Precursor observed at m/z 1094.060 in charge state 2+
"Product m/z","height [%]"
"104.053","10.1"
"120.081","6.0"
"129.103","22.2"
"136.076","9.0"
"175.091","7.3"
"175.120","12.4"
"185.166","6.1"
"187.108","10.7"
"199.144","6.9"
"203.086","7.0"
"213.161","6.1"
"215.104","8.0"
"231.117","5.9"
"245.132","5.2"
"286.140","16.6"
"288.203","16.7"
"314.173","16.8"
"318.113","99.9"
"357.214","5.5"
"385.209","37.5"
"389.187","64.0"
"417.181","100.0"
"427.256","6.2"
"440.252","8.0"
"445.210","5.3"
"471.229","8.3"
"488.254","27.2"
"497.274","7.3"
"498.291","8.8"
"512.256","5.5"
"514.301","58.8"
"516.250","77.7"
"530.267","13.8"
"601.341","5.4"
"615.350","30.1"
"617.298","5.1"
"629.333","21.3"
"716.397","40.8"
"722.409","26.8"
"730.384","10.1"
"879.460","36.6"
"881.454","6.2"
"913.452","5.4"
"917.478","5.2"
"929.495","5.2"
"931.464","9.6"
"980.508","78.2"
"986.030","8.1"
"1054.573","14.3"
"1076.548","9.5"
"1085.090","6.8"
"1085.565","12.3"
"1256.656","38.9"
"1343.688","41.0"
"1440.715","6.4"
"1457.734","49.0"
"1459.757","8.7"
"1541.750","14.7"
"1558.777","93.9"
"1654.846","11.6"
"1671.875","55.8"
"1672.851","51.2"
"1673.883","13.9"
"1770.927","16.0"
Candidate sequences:
  MADVVITNSYITYTTPELR (confidence 99%)
Elemental formula: C97H155N23O32S
Calculated mass: 2186.0929 Da
Intensity explained: 81%
Protein: tRNA-guanine(15) transglycosylase (tgtA, Q6LZL5)
Order taken from the database: M1-A2, Y10-I11, P16-E17
Identified fragments: 104.053 -> immonium M, 136.076 -> immonium Y, 175.091 -> a2, 175.120 -> y1, 185.166 -> internal-VI-CO, 187.108 -> internal-DV-CO, 199.144 -> internal-VV, 203.086 -> b2, 213.161 -> internal-VI, 215.104 -> internal-DV, 286.140 -> internal-ADV, 288.203 -> y2, 314.173 -> internal-DVV, 318.113 -> b3, 385.209 -> internal-ADVV, 389.187 -> a4, 417.181 -> b4, 427.256 -> internal-DVVI, 488.254 -> a5, 497.274 -> y4-NH3, 514.301 -> y4, 516.250 -> b5, 601.341 -> a6, 615.350 -> y5, 629.333 -> b6, 716.397 -> y6, 730.384 -> b7, 879.460 -> y7, 913.452 -> b9-H2O, 931.464 -> b9, 980.508 -> y8, 1256.656 -> y10, 1343.688 -> y11, 1440.715 -> y12-NH3, 1457.734 -> y12, 1541.750 -> y13-NH3, 1558.777 -> y13, 1654.846 -> y14-NH3, 1671.875 -> y14, 1770.927 -> y15

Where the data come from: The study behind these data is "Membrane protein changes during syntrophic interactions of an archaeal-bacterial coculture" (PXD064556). Organisms in this study: Nitratidesulfovibrio vulgaris str. Hildenborough and Methanococcus maripaludis S2. The sample: treatment: monoculture; material: whole cells; medium: CCMA medium, anaerobic, 37 °C; time: stationary phase. Digestion: trypsin. Run on Orbitrap Exploris 480, fragmented with HCD.